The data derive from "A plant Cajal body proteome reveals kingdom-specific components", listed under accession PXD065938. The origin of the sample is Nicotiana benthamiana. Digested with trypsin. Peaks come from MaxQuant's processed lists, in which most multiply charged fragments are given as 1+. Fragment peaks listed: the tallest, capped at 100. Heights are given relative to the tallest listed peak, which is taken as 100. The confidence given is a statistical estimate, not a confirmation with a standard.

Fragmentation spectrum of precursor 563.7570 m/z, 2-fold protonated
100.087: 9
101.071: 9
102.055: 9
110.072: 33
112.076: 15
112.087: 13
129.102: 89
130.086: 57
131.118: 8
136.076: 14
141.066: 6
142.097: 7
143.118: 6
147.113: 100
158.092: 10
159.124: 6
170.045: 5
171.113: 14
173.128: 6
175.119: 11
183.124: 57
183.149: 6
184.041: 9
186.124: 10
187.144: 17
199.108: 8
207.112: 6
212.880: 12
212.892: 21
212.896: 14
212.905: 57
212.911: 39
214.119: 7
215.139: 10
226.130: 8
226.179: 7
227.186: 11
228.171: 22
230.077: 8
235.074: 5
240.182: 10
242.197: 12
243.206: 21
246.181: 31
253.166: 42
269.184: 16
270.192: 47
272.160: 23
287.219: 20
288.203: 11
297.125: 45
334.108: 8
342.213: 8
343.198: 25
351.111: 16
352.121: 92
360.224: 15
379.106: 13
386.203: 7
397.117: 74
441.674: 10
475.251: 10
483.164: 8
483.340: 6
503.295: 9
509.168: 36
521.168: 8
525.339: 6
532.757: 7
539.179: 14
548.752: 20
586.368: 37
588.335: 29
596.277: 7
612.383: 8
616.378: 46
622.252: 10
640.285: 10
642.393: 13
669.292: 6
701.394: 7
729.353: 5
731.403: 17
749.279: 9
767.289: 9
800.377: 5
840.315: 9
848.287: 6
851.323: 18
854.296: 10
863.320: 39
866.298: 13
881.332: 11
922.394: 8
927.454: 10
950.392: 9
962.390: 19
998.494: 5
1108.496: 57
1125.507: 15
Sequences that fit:
1. LRSEIDNVK, carrying an iron(III) ion in place of three protons (+52.911 Da) at an undetermined site | 0.90
Source protein: Keratin, type II cytoskeletal 1 (KRT1, P04264); Position in protein: 408-416; Measured neutral mass: 1125.499 Da
What each peak is:
112.09 → Imm-R-NH3
129.10 → y1-H2O
130.09 → y1-NH3
147.11 → y1
228.17 → y2-H2O
242.20 → a2
246.18 → y2
253.17 → b2-NH3
270.19 → b2
342.21 → y3-H2O
343.20 → y3-NH3
360.22 → y3
475.25 → y4
521.17 → b4-H2O
539.18 → b4
588.34 → y5
749.28 → b6-H2O
767.29 → b6
863.32 → b7-H2O
881.33 → b7
962.39 → b8-H2O